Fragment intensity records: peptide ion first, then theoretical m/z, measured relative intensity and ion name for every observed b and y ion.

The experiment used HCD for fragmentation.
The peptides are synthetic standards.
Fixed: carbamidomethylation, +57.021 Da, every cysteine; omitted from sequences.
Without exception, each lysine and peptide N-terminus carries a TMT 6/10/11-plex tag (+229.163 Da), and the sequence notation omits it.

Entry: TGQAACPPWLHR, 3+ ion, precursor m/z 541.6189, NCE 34
175.119  19 = y1
306.174  2 = y4++
312.178  10 = y2
331.218  3 = b1
354.701  36 = y5++
388.239  7 = b2
403.227  88 = y6++
425.262  13 = y3
483.242  5 = y7++
516.298  58 = b3
587.335  97 = b4
611.341  17 = y4
658.372  100 = b5
708.394  66 = y5
805.447  99 = y6
818.403  30 = b6
965.477  12 = y7
1036.515  2 = y8

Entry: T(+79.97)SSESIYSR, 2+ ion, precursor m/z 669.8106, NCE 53
175.119  100 = y1
262.151  23 = y2
425.214  14 = y3
538.298  6 = y4
625.330  18 = y5
714.291  2 = b4
754.373  2 = y6
801.323  1 = b5
841.405  2 = y7
928.437  3 = y8

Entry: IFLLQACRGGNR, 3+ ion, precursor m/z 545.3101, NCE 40
175.119  46 = y1
280.157  3 = y5++
289.162  2 = y2
343.254  43 = b1
346.183  4 = y3
360.172  2 = y6++
395.690  3 = y7++
403.205  32 = y4
459.720  4 = y8++
490.323  88 = b2
516.262  6 = y9++
572.804  8 = y10++
603.407  100 = b3
616.363  3 = b8++
646.338  32 = y11++
673.384  3 = b10++
716.491  34 = b4
719.337  1 = y6
730.406  17 = b11++
790.374  2 = y7
844.549  10 = b5
915.586  3 = b6
918.432  2 = y8
1031.516  2 = y9
1075.617  1 = b7

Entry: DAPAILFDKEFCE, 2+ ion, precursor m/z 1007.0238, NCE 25
308.091  5 = y2
345.197  93 = b1
416.234  100 = b2
455.159  3 = y3
513.287  5 = b3
584.324  17 = b4
697.408  45 = b5
715.426  23 = b9++
779.948  56 = b10++
799.410  10 = y11++
810.492  32 = b6
834.929  8 = y12++
853.482  59 = b11++
933.497  53 = b12++
941.460  91 = y5
957.561  20 = b7
1056.487  17 = y6
1072.588  67 = b8
1203.555  16 = y7
1316.639  17 = y8
1597.813  16 = y11
1668.850  6 = y12

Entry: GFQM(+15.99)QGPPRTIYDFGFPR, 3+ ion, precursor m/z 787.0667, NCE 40
175.119  17 = y1
210.124  1 = y3++
272.172  18 = y2
287.192  12 = b1
419.240  3 = y3
434.260  18 = b2
476.262  7 = y4
562.319  26 = b3
623.330  100 = y5
684.857  1 = y11++
709.354  3 = b4
733.383  5 = y12++
738.357  7 = y6
761.894  5 = y13++
825.923  4 = y14++
868.935  4 = b13++
894.434  3 = b6
901.420  13 = y7
963.470  1 = y16++
970.980  1 = b15++
991.487  1 = b7
1014.504  9 = y8
1115.552  14 = y9

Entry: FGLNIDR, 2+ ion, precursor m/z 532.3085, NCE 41
175.119  100 = y1
290.146  7 = y2
377.239  11 = b1
403.230  4 = y3
434.260  31 = b2
517.273  4 = y4
547.344  28 = b3
630.357  2 = y5
661.387  54 = b4
687.378  14 = y6
774.471  5 = b5
889.498  17 = b6

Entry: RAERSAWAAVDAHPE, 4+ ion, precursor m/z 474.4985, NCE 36
148.060  3 = y1
245.113  86 = y2
362.872  3 = b7+++
371.730  1 = b4++
382.172  2 = y3
386.551  7 = b8+++
410.230  12 = b9+++
443.253  2 = b10+++
450.764  2 = b6++
453.209  2 = y4
480.229  1 = y13+++
481.595  37 = b11+++
505.274  5 = b12+++
543.804  8 = b7++
568.236  5 = y5
579.323  13 = b8++
586.351  2 = b3
614.841  19 = b9++
664.375  5 = b10++
667.305  2 = y6
721.889  100 = b11++
738.342  2 = y7
757.407  19 = b12++

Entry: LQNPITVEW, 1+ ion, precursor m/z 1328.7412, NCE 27
343.254  6 = b1
471.313  19 = b2
585.356  60 = b3
682.409  10 = b4
744.393  12 = y6
795.493  56 = b5
858.436  2 = y7
896.540  65 = b6
986.494  3 = y8
995.609  94 = b7
1124.651  100 = b8

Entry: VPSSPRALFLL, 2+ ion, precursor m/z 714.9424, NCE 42
132.102  2 = y1
245.186  6 = y2
329.239  87 = b1
426.291  1 = b2
427.258  13 = b6++
462.777  3 = b7++
513.323  4 = b3
519.319  3 = b8++
592.853  7 = b9++
600.355  30 = b4
649.395  2 = b10++
732.477  2 = y6
829.529  12 = y7
916.561  4 = y8
924.546  1 = b7
1003.594  7 = y9
1100.646  100 = y10

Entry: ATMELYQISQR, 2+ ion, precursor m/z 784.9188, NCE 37
175.119  71 = y1
301.207  49 = b1
303.178  13 = y2
390.210  21 = y3
402.255  36 = b2
503.294  12 = y4
533.295  26 = b3
631.352  7 = y5
662.338  100 = b4
775.422  100 = b5
794.416  16 = y6
907.500  34 = y7
938.485  52 = b6
1036.542  16 = y8
1066.544  39 = b7
1167.583  18 = y9
1179.628  8 = b8
1268.630  36 = y10
1394.719  15 = b10

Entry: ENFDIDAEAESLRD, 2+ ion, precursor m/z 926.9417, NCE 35
290.146  5 = y2
359.213  47 = b1
403.230  8 = y3
473.256  29 = b2
490.262  39 = y4
619.305  5 = y5
620.324  16 = b3
690.342  37 = y6
735.351  92 = b4
819.384  5 = y7
848.435  21 = b5
860.423  21 = b13++
890.421  100 = y8
963.462  71 = b6
1005.448  13 = y9
1034.499  16 = b7
1118.532  42 = y10
1163.542  24 = b8
1233.559  11 = y11
1234.579  16 = b9
1363.621  11 = b10
1380.628  8 = y12
1450.654  3 = b11
1494.671  13 = y13

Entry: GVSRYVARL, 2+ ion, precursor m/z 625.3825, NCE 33
386.260  2 = b2
559.835  100 = b8++
621.372  7 = y5
629.393  4 = b4
962.562  2 = b7
963.573  2 = y8

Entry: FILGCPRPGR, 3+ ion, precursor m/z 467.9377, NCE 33
175.119  25 = y1
291.677  25 = y5++
329.193  75 = y3
377.239  50 = b1
456.745  25 = y8++
490.323  100 = b2
513.287  75 = y9++
537.310  25 = b7++
603.407  50 = b3
614.347  25 = b9++
660.428  75 = b4

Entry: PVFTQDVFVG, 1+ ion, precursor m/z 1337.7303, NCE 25
426.291  25 = b2
573.360  21 = b3
674.407  19 = b4
802.466  24 = b5
917.493  93 = b6
1016.561  79 = b7
1163.630  78 = b8
1262.698  100 = b9